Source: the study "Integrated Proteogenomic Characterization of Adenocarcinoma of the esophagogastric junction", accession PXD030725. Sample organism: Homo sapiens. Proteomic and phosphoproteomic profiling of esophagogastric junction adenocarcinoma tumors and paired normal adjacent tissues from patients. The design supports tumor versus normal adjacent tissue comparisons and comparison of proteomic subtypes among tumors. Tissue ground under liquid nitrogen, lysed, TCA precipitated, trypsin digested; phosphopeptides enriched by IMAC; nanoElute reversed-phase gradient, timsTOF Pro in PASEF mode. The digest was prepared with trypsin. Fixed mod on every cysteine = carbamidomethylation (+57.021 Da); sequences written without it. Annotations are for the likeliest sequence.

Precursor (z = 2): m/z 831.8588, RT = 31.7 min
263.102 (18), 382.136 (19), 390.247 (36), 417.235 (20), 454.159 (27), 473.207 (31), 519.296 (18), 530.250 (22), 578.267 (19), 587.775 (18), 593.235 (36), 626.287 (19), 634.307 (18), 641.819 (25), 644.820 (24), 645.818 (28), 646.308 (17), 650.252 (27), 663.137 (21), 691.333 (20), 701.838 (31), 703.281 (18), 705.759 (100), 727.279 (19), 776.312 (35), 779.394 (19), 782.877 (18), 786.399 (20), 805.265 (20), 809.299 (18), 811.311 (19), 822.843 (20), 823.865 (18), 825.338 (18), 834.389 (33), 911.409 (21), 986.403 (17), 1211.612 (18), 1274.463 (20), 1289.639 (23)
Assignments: 390.247 -> b(3), 519.296 -> b(4), 593.235 -> y(4), 634.307 -> b(5), 691.333 -> b(6), 705.759 -> y(11)^2+, 809.299 -> y(6), 822.843 -> precursor-18^2+
Sequence: [Delta:H(2)C(2)]-IIHEDGYSEEECR
Confidence: 0.85
PTMs: an acetaldehyde adduct on the N-terminus
Calculated mass: 1661.6992 Da
Mass error: +2.3 ppm
Share of listed intensity explained: 28%
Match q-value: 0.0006
Measured neutral mass: 1661.703 Da
Residues the ladder does not order: I1-I2, S8-E9, E10-R13